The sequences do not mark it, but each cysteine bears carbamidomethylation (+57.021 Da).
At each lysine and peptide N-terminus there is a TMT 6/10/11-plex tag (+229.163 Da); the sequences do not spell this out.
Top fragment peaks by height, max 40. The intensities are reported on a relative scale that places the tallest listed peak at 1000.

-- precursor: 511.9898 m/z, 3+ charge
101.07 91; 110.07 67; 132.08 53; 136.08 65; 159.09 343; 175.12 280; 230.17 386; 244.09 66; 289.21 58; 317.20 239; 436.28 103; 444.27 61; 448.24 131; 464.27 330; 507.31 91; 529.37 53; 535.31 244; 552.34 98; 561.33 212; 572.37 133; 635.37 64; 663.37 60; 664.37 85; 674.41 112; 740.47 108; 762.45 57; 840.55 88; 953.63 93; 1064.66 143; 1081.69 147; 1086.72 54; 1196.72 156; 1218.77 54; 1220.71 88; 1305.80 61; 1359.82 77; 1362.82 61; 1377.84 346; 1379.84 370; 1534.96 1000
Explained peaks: cleaved tag (230.17); y1 (175.12); b1 (317.20); b3 (561.33); y3-NH3 (572.37); b2 (448.24); b4 (674.41); a1 (289.21); y8 (1086.72)
Top candidate: SMLLSAIGKR (99%)
Modifications: only the fixed ones | Molecular formula: C62[13C]8H126N16[15N]2O17S | Calculated mass: 1532.9478 Da | Precursor error: -0.2 ppm | Taxon: Homo sapiens | Precursor neutral mass: 1532.948 Da | Order not shown by the fragments: S5-K9

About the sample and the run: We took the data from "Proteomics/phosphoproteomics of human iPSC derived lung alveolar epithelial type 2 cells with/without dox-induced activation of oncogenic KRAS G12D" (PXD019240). Sample from Homo sapiens. Conditions of this sample: strain: iPSC line with NKX2-1 GFP and SFTPC tdTomato reporters; material: iPSC-derived alveolar epithelial type 2 cells; genotype: doxycycline-inducible KRAS G12D in AAVS1; extract: whole proteome; tmt mix: doxycycline vs vehicle. Cleavage enzyme: trypsin. Spectra were acquired on Q Exactive HF-X. Note that fragments of known charge are reported as if singly charged.